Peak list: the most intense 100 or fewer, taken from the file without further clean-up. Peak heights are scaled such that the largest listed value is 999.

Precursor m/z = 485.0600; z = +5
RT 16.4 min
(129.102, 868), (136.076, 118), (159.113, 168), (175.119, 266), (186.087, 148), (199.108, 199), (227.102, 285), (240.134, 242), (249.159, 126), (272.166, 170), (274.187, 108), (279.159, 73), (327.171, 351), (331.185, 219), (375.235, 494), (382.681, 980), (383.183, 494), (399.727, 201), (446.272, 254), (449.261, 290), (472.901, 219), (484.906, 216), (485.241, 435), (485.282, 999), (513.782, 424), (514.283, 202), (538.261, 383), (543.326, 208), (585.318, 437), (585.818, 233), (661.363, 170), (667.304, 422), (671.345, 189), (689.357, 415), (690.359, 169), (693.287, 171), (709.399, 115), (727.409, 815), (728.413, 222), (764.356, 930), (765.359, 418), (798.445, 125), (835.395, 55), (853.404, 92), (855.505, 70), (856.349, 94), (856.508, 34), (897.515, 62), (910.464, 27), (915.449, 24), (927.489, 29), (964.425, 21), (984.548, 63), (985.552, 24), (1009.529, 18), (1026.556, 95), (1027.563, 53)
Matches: {"KVKDAQQVEPEGQEKPSPATVR": "99%"}
Formula: C103H173N31O36
Calculated mass: 2420.2660 Da
Intensity explained: 41%
Species: Homo sapiens
Stretches of unproven order: K1-Q7, P10-E11, G12-Q13, P16-S17
Matched peaks: 175.119 = y1, 186.087 = int. GQ, 199.108 = int. EP-CO, 227.102 = int. EP, 272.166 = y5++, 274.187 = y2, 375.235 = y3, 399.727 = b7++, 446.272 = y4, 449.261 = b8++, 513.782 = b9++, 514.283 = b9++ M+1, 543.326 = y5, 585.318 = y11++, 585.818 = y11++ M+1, 689.357 = y13-H2O++, 709.399 = y7-H2O, 727.409 = y7, 728.413 = y7 M+1, 798.445 = b7, 855.505 = y8, 856.508 = y8 M+1, 897.515 = b8, 984.548 = y9, 985.552 = y9 M+1, 1009.529 = b9-NH3, 1026.556 = b9, 1027.563 = b9 M+1

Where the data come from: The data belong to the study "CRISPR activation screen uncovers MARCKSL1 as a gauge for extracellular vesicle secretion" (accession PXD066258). Source organism: Homo sapiens. The enzyme used for digestion was trypsin. Fragmentation = HCD.